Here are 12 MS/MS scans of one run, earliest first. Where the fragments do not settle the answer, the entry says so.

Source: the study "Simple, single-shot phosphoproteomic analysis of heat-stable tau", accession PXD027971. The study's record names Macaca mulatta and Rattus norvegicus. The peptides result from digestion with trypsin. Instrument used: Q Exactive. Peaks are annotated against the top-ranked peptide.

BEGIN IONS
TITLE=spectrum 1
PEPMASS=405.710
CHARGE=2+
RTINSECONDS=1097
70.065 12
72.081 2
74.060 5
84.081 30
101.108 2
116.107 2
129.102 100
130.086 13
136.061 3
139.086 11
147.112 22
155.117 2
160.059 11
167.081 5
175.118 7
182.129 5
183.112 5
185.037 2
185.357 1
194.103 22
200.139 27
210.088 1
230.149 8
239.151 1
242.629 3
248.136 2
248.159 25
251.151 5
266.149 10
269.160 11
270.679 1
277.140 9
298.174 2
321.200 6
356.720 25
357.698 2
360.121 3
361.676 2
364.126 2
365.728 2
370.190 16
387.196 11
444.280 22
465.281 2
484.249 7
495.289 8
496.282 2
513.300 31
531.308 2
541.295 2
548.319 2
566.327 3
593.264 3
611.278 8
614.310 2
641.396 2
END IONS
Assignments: -
Proposed sequence: not identified
Observed mass: 809.405 Da

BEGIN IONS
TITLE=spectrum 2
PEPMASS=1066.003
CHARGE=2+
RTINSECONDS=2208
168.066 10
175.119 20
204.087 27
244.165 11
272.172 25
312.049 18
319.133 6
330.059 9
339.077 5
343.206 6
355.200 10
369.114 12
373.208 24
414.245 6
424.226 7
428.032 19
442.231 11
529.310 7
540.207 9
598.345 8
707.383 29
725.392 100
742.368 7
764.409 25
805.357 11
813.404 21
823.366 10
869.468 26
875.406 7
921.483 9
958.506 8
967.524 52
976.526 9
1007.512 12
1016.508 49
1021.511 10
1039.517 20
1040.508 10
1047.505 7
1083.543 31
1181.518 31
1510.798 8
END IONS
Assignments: -
Proposed sequence: unidentified
Observed mass: 2129.991 Da

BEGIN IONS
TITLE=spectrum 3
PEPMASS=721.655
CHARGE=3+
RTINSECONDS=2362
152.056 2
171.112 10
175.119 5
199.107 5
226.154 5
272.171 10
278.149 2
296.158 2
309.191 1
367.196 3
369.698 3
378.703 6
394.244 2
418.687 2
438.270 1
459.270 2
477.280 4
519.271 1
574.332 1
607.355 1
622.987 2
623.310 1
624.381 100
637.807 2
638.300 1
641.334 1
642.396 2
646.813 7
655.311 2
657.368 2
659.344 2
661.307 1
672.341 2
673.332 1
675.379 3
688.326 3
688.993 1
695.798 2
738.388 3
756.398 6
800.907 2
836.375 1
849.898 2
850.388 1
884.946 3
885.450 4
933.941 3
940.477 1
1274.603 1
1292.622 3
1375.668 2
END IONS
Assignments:
175.119	y1
659.344	y6
756.398	y7
378.703	y7++
695.798	y13++
199.107	b2
296.158	b3
367.196	b4
641.334	y6-H2O
738.388	y7-H2O
369.698	y7-H2O++
1292.622	y13-H3PO4
646.813	y13-H3PO4++
849.898	y16-H3PO4++
933.941	y18-H3PO4++
278.149	b3-H2O
574.332	b6-H2O
675.379	b7-H3PO4
171.112	a2
688.993	precursor-H3PO4+++
394.244	PAPK internal
Proposed sequence: TPPAPKT(ph)PPSS(ph)GEPPKSGDR
Assignment confidence: 45%
Not ruled out: TPPAPKT(ph)PPS(ph)SGEPPKSGDR, 40%
The doubt is over which residue is modified.
Observed mass: 2161.943 Da

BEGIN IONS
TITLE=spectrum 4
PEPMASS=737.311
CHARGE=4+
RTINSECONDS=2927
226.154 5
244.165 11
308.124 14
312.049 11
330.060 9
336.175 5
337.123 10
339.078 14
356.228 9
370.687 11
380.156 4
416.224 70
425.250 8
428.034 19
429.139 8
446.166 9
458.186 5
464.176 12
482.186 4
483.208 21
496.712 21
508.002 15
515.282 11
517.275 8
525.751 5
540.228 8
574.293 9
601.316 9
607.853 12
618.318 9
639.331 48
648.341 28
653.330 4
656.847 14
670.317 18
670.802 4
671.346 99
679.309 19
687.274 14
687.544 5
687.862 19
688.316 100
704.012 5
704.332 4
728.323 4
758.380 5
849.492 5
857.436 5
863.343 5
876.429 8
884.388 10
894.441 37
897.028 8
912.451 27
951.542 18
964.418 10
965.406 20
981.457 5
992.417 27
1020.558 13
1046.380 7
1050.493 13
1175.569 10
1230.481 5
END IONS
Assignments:
416.224	y4
517.275	y5
574.293	y6
671.346	y7
336.175	y7++
992.417	y10
496.712	y10++
540.228	y11++
653.330	y7-H2O
370.687	y8-H3PO4++
894.441	y10-H3PO4
688.316	y15-H3PO4++
226.154	PK internal
308.124	SGY internal
458.186	PSSGE internal
Proposed sequence: T(ph)PPSSGEPPKSGDRSGYSSPGS(ph)PGTPGSR
Assignment confidence: 40%
Not ruled out: TPPS(ph)SGEPPKSGDRSGYSSPGS(ph)PGTPGSR, 10%; TPPSSGEPPKSGDRSGYSS(ph)PGS(ph)PGTPGSR, 5%; TPPSSGEPPKSGDRSGYS(ph)SPGS(ph)PGTPGSR, 5%
The doubt is over which residue is modified.
Observed mass: 2945.215 Da

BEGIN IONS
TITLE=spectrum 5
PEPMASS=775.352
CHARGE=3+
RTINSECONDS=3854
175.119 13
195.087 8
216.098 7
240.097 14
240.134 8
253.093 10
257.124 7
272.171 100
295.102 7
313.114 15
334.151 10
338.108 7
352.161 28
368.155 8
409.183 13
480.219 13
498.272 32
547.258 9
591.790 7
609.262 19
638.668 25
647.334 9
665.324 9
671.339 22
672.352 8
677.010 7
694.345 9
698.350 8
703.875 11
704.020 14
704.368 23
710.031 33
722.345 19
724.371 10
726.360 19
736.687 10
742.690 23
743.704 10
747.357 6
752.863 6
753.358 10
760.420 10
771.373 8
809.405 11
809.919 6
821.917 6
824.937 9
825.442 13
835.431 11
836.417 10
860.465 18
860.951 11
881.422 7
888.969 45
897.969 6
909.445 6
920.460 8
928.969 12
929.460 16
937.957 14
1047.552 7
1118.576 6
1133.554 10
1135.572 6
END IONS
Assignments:
175.119	y1
272.171	y2
547.258	y10++
352.161	b3
409.183	b4
480.219	b5
609.262	b6
722.345	b7
835.431	b8
498.272	y10-H3PO4++
752.863	y14-H3PO4++
909.445	y17-H3PO4++
937.957	y18-H3PO4++
334.151	b3-H2O
1133.554	b11-H3PO4
809.405	b16-H3PO4++
742.690	precursor-H3PO4+++
338.108	VAS(ph) internal
753.358	y14-H3PO4++ 13C
Proposed sequence: VDHGAEIITQS(ph)PGRSSVAS(ph)PR
Assignment confidence: 70%
Not ruled out: VDHGAEIITQS(ph)PGRSS(ph)VASPR, 10%; VDHGAEIITQS(ph)PGRS(ph)SVASPR, 10%; VDHGAEIIT(ph)QSPGRSSVAS(ph)PR, 5%
The doubt is over which residue is modified.
Observed mass: 2323.034 Da

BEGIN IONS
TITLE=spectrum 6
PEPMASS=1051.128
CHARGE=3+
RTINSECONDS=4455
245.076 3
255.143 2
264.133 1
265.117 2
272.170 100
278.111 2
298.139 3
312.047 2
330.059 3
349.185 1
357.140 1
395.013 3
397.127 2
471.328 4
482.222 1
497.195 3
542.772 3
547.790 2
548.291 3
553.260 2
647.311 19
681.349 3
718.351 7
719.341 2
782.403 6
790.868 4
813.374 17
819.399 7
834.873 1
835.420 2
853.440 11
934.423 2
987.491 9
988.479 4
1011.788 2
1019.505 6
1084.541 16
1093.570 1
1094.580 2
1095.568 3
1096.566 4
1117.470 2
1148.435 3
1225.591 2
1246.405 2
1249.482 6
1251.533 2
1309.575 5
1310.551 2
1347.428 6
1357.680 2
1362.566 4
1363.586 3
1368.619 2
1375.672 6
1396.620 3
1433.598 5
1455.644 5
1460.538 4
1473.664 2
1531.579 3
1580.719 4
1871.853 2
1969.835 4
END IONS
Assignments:
272.170	y2
647.311	y5
718.351	y6
819.399	y7
987.491	y9
1084.541	y10
542.772	y10++
1251.533	y11
782.403	b8
853.440	b9
1117.470	b11
1473.664	b15
255.143	y2-NH3
1580.719	y16-H3PO4
790.868	y16-H3PO4++
835.420	b9-H2O
1019.505	b11-H3PO4
1368.619	b14-H2O
1375.672	b15-H3PO4
1455.644	b15-H2O
1969.835	b21-H3PO4
298.139	PAE internal
357.140	PSGD internal
482.222	PSPAE internal
553.260	PSPAEA internal
Proposed sequence: ATKPSPAEAPS(ph)PTASPSGDAS(ph)PPATAPYDPR
Assignment confidence: 80%
Observed mass: 3150.362 Da

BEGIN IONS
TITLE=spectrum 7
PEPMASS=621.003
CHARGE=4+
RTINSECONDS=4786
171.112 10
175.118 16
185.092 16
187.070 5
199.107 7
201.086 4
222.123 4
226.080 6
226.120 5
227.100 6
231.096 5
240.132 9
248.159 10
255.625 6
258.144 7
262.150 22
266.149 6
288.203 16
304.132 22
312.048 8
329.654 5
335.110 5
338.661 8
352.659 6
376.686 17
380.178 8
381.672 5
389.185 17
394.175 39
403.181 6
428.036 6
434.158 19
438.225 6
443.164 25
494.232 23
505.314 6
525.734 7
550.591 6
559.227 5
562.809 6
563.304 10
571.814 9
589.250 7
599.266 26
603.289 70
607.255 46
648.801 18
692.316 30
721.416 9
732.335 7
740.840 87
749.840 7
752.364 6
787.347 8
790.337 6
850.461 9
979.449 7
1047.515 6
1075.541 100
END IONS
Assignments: -
Proposed sequence: unknown
Observed mass: 2479.983 Da

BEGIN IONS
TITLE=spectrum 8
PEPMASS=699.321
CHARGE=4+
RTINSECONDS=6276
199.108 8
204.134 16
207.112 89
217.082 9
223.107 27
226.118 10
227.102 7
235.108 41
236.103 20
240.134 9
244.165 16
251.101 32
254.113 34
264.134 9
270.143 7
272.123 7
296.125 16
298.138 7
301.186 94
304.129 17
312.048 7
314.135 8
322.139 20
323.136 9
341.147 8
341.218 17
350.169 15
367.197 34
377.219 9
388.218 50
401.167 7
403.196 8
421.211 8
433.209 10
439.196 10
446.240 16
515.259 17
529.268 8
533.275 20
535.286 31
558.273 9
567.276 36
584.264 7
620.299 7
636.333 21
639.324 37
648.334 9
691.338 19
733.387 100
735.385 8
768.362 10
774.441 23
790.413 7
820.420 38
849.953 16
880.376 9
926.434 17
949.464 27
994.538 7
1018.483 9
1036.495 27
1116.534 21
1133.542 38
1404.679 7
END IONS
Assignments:
204.134	y2
301.186	y3
388.218	y4
535.286	y5
636.333	y6
733.387	y7
367.197	y7++
820.420	y8
949.464	y9
1036.495	y10
1133.542	y11
567.276	y11++
235.108	b2
322.139	b3
584.264	b5
1018.483	y10-H2O
558.273	y11-H2O++
304.129	b3-H2O
207.112	a2
199.108	PT internal
217.082	SE internal
223.107	YS-CO internal
251.101	YS internal
254.113	SPS-H2O internal
272.123	SPS internal
296.125	PSE-H2O internal
314.135	PSE internal
350.169	SYV internal
401.167	SPSE internal
433.209	SPTF internal
Proposed sequence: AYSYVASSS(ph)PPLSPSSPSESPTFSPGK
Assignment confidence: 45%
Not ruled out: AYSYVASSSPPLS(ph)PSSPSESPTFSPGK, 20%; AYSYVAS(ph)SSPPLSPSSPSESPTFSPGK, 15%; AYSYVASS(ph)SPPLSPSSPSESPTFSPGK, 10%
The doubt is over which residue is modified.
Observed mass: 2793.255 Da

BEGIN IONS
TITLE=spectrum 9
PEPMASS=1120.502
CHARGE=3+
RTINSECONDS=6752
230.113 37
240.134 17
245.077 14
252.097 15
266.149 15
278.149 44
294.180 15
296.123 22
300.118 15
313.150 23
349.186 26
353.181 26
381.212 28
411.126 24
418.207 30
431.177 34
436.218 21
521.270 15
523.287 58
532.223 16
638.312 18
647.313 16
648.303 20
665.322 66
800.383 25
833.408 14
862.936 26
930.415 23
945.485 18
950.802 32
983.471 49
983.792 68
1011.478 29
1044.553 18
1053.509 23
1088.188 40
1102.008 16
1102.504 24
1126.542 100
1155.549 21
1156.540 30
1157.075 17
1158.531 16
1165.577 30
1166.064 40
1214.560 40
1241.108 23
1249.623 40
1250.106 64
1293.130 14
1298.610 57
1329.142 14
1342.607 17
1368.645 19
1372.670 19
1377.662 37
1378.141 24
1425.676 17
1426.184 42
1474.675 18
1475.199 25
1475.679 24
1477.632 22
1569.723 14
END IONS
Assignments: -
Proposed sequence: unidentified
Observed mass: 3358.484 Da

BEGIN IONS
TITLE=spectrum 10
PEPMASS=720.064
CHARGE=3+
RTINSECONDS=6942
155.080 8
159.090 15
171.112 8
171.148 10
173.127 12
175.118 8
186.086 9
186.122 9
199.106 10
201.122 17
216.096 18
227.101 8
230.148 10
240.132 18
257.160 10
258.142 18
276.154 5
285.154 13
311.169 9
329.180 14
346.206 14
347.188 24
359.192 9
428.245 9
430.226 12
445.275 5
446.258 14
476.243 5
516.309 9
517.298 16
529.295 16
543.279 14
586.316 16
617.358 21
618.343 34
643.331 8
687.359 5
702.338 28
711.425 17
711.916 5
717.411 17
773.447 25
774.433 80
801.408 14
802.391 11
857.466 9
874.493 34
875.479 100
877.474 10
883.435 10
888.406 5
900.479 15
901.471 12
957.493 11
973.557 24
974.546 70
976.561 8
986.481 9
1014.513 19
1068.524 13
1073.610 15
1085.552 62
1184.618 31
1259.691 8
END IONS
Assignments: -
Proposed sequence: no confident match
Observed mass: 2157.170 Da

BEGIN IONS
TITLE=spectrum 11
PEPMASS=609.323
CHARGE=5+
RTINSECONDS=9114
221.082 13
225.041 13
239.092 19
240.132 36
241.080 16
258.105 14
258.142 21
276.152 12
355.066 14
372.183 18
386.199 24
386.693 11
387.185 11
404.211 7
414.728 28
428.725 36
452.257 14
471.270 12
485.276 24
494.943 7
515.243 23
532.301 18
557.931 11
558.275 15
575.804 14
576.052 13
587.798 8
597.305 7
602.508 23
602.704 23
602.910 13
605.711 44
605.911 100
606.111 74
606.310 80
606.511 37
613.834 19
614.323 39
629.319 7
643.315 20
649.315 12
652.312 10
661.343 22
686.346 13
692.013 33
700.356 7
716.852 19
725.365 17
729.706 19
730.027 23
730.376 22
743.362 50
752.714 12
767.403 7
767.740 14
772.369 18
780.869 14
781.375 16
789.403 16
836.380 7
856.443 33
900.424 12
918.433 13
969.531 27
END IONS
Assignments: -
Proposed sequence: not identified
Observed mass: 3041.579 Da

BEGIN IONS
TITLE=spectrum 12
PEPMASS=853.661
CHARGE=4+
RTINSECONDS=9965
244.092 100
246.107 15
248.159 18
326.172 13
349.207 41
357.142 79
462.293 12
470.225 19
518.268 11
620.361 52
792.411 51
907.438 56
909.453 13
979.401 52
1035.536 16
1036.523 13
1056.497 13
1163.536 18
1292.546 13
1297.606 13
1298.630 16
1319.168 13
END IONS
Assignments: -
Proposed sequence: unidentified
Observed mass: 3410.615 Da